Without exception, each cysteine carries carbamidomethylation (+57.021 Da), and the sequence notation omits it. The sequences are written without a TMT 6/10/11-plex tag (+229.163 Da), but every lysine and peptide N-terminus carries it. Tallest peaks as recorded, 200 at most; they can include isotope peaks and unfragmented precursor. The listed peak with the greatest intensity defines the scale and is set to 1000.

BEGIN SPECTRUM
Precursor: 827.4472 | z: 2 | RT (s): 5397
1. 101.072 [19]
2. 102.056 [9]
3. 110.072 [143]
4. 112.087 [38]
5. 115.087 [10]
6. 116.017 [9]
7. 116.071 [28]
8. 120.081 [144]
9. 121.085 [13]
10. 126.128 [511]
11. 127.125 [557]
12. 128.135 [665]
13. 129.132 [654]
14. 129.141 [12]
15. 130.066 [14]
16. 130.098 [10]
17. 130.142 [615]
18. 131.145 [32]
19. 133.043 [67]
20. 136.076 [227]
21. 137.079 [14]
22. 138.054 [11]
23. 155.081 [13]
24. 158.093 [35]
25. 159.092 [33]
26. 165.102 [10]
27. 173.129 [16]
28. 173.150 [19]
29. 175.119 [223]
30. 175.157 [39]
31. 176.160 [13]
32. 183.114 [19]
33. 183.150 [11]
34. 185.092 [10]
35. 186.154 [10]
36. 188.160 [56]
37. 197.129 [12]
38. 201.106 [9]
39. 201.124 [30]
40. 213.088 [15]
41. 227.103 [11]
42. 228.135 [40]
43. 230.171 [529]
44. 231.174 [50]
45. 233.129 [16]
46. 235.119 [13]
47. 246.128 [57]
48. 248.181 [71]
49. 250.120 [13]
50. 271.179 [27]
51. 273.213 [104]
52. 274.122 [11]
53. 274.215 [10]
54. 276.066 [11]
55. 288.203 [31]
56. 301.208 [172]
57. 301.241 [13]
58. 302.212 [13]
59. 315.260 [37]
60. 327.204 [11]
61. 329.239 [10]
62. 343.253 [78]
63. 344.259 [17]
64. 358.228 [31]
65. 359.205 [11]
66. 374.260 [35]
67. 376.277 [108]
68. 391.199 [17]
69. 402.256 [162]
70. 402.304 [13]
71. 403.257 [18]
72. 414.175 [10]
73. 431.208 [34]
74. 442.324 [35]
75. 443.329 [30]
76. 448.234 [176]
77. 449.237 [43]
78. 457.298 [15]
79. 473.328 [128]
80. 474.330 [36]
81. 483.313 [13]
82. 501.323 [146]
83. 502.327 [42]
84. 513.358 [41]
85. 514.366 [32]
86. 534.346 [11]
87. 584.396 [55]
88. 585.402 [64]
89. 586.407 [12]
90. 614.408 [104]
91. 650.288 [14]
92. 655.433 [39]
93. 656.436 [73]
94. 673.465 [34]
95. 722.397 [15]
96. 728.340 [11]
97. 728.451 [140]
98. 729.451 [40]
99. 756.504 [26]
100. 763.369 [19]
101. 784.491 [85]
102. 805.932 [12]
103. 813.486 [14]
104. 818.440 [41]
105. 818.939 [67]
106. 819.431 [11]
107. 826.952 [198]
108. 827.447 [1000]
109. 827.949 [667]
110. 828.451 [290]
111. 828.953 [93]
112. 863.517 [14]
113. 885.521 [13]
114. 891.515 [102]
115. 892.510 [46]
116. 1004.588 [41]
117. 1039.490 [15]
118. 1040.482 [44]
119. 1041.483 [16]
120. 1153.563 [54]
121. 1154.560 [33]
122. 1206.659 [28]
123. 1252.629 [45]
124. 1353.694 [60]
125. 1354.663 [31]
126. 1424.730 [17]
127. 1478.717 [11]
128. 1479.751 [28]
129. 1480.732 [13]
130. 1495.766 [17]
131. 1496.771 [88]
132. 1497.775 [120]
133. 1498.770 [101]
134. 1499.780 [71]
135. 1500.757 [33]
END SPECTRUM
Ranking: {"ATVLNYLSN[+0.9840]CIR": 0.99}
Precursor mass error: +2.4 ppm; Explained intensity: 77%; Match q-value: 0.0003; Species: Felis catus; Measured neutral mass: 1652.880 Da; Order not fixed by the main ion series: S8-N9
Fragment annotation: precursor(2+) = 827.447; precursor(2+)+i = 827.949; tag reporter = 128.135; tag reporter = 129.132; tag reporter = 130.142; tag reporter = 127.125; intact tag = 230.171; tag reporter = 126.128; precursor(2+)+2i = 828.451; imm(Y) = 136.076; y1 = 175.119; y3 = 448.234; b1 = 301.208; b2 = 402.256; b3 = 501.323; b5 = 728.451; a3 = 473.328; a1 = 273.213; b4 = 614.408; b6 = 891.515; precursor(2+)+3i = 828.953; imm(C(cam)) = 133.043; precursor-NH3(2+) = 818.939; y11 = 1353.694; int(CI-CO) = 246.128; y9 = 1153.563; intact tag+i = 231.174; y10 = 1252.629; y8 = 1040.482; y3+i = 449.237; b3+i = 502.327; precursor-H2O(2+) = 818.440; int(LN) = 228.135; b5+i = 729.451; imm(R-NH3) = 112.087; a3+i = 474.330; y1-NH3 = 158.093; a2 = 374.260; y3-NH3 = 431.208; y9+i = 1154.560; tag reporter = 131.145; y2 = 288.203; int(TV) = 201.124; b9 = 1206.659; y2-NH3 = 271.179; int(TV-H2O) = 183.114; b2+i = 403.257; int(LNY) = 391.199; y8+i = 1041.483; int(TV-CO) = 173.129; imm(Y)+i = 137.079; y5 = 650.288; a6 = 863.517; b3-H2O = 483.313; b1+i = 302.212; tag reporter = 129.141; int(VLN) = 327.204; int(CI) = 274.122; int(N[+0.9840]C) = 276.066; a1+i = 274.215

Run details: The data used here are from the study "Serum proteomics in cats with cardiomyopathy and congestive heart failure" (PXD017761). The sample originates from Felis catus. Conditions of this sample: material: serum. The protease here was trypsin. The data come from Q Exactive.